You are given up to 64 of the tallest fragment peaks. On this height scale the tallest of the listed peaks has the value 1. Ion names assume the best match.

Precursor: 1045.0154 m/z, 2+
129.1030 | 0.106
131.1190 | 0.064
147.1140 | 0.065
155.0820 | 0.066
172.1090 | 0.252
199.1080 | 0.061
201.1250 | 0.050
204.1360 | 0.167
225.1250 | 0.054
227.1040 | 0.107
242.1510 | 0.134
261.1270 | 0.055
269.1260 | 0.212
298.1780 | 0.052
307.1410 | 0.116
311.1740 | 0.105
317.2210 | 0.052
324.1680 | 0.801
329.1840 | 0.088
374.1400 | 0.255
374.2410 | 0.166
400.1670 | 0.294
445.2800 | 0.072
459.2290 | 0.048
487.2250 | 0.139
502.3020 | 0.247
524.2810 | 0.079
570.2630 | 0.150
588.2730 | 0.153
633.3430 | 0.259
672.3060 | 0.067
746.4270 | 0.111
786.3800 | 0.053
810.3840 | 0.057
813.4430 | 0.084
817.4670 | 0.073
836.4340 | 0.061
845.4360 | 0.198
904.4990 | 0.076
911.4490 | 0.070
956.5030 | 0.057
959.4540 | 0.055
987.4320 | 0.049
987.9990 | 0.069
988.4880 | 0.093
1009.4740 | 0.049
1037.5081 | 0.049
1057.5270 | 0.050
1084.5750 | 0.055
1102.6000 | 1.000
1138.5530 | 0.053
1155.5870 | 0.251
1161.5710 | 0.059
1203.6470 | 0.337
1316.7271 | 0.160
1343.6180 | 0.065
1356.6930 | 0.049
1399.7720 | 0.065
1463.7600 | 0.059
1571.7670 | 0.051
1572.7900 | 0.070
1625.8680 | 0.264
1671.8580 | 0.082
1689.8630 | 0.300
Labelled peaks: 129.1030: y1-H2O, 147.1140: y1, 155.0820: internal GP, 199.1080: internal TP, 204.1360: y2, 227.1040: internal PE, 242.1510: internal AGL, 261.1270: internal M[+15.9949]L, 269.1260: b4, 317.2210: y3, 374.1400: internal PEM[+15.9949], 374.2410: y4, 400.1670: b5, 445.2800: y5, 459.2290: internal M[+15.9949]LTP, 487.2250: internal PEM[+15.9949]L, 502.3020: y6, 588.2730: internal PEM[+15.9949]LT, 633.3430: y7, 746.4270: y8, 813.4430: y17-CH4SO^2, 817.4670: y9, 836.4340: y17-H2O^2, 845.4360: y17^2, 904.4990: y10, 987.4320: b10, 987.9990: y20^2, 1102.6000: y12, 1203.6470: y13, 1316.7271: y14, 1343.6180: b14, 1399.7720: y15-CH4SO, 1463.7600: y15, 1625.8680: y17-CH4SO, 1671.8580: y17-H2O, 1689.8630: y17
Best hit: GGPGMPEM[+15.9949]LTPTSAIMGAGLGK
Confidence: very high, 99%
Molecular formula: C88H149N23O29S3; Mass error: +5.2 ppm; Share of listed intensity explained: 66%; Backbone bonds with an ion: 17 of 21; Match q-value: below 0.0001; Measured neutral mass: 2088.016 Da; Residues whose order the peaks leave open: P3-G4, P6-E7, P11-T12

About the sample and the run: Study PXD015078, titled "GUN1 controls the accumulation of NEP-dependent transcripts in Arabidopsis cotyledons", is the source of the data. organism=Arabidopsis thaliana. Digest: trypsin. Spectra from Q Exactive.